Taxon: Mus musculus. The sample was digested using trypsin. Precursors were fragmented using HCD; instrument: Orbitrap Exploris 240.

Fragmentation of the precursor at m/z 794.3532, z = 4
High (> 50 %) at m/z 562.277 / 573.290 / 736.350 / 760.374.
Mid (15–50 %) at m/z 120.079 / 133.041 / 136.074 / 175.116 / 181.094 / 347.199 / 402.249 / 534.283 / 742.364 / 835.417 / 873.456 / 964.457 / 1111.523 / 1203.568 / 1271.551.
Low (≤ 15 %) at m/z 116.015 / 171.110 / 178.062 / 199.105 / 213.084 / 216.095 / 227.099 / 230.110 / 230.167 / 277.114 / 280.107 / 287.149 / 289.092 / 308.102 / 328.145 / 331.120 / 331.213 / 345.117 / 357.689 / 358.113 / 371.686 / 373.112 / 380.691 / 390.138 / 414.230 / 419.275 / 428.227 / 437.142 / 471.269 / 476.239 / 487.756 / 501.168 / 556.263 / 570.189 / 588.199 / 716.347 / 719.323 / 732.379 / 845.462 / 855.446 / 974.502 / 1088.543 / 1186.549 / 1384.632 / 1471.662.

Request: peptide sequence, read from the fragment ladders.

Precursor record: m/z 794.3532 | charge 4+ | neutral mass 3173.384 Da.

y series, reading in from the C-terminus, initial value water plus a proton (19.018):
y1 175.116: +156.098 = R
y3 347.199: +172.083 = perhaps A + T (order unknown)
y4 476.239: +129.040 = E
y5 573.290: +97.051 = P
y6 736.350: +163.060 = Y
y7 835.417: +99.067 = V
y8 964.457: +129.040 = E
y9 1111.523: +147.066 = F
y10 1271.551: +160.028 = C(+57.02)
y11 1384.632: +113.081 = L/I
y12 1471.662: +87.030 = S
Gap between the last y ion and the whole peptide (MH+): 1702.73 = unidentified residues

b series (read from the N-terminus; start 1.007, a proton):
b1 331.213: +330.206 = T with the terminal +229.16
b2 402.249: +71.036 = A
b3 562.277: +160.028 = C(+57.02)
b5 760.374: +198.097 = perhaps P + T (order unknown)
b6 873.456: +113.082 = L/I
b7 974.502: +101.046 = T
b8 1088.543: +114.041 = N
b9 1203.568: +115.025 = D

Joining the ladders at b 1203.568 and y 1471.662: 500.17 = unidentified residues

That gives [+229.1629]-TAC[+57.0215][198.097 Da]LTND[500.17 Da]SLC[+57.0215]FEVYPE[172.083 Da]R; these steps do not settle the rest. L = Leu or Ile.

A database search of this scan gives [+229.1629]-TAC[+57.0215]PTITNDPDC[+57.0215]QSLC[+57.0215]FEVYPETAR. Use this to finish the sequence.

198.097 = PT (calculated 198.100)
500.17 = PDC[+57.0215]Q (calculated 500.169)
172.083 = TA (calculated 172.085)
Peptide mass: 3173.431 Da (calculated).

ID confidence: confident
Peaks accounted for:
* 175.116 = y1
* 347.199 = y3
* 476.239 = y4
* 573.290 = y5
* 287.149 = y5++
* 736.350 = y6
* 835.417 = y7
* 964.457 = y8
* 1111.523 = y9
* 556.263 = y9++
* 1271.551 = y10
* 1384.632 = y11
* 1471.662 = y12
* 331.213 = b1
* 402.249 = b2
* 562.277 = b3
* 760.374 = b5
* 873.456 = b6
* 974.502 = b7
* 1088.543 = b8
* 1203.568 = b9
* 230.110 = y4-NH3++
* 719.323 = y6-NH3
* 742.364 = b5-H2O
* 855.446 = b6-H2O
* 1186.549 = b9-NH3
* 534.283 = a3
* 732.379 = a5
* 845.462 = a6
* 171.110 = internal PT-CO
* 181.094 = internal PT-H2O
* 199.105 = internal PT
* 213.084 = internal DP
* 216.095 = internal TN
* 227.099 = internal PE
* 277.114 = internal FE
* 280.107 = internal C[+57.0215]F-CO
* 289.092 = internal C[+57.0215]Q
* 308.102 = internal C[+57.0215]F
* 328.145 = internal PET
* 331.120 = internal TND
* 373.112 = internal PDC[+57.0215]
* 437.142 = internal C[+57.0215]FE
* 501.168 = internal PDC[+57.0215]Q
* 588.199 = internal PDC[+57.0215]QS
* 120.079 = imm F
* 133.041 = imm C(cam)
* 136.074 = imm Y
* 230.167 = cleaved tag